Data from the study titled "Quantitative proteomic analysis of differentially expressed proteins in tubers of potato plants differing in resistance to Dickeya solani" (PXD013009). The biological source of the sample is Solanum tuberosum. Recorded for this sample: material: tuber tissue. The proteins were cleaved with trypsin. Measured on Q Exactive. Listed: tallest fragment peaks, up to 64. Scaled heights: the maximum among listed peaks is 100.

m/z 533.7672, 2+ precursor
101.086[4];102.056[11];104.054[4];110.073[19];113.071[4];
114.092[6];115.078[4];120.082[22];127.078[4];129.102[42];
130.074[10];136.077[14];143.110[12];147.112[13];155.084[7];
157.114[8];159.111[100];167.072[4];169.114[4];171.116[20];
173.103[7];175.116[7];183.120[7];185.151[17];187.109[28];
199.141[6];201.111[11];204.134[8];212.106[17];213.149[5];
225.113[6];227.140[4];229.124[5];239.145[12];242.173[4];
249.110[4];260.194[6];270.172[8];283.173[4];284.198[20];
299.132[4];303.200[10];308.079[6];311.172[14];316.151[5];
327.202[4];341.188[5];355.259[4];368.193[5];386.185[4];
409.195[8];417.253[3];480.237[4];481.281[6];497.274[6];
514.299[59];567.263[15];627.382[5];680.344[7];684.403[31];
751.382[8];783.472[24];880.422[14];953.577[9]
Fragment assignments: 129.102 -> y1-H2O+, 147.112 -> y1+, 159.111 -> a2+, 187.109 -> b2+, 260.194 -> y2+, 316.151 -> b3+, 409.195 -> y3+, 480.237 -> y4+, 567.263 -> y5+, 680.344 -> y6+, 751.382 -> y7+, 880.422 -> y8+
Peptide call: SVEAISAC[Methylthio]LK (confidence 99%)
Modifications: methylthio (MMTS) blocking on C8
Molecular formula: C44H79N11O15S2
Mass error: -0.0 ppm
Share of listed intensity explained: 33%
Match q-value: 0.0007
Precursor neutral mass: 1065.520 Da
Order not fixed by the main ion series: S1-V2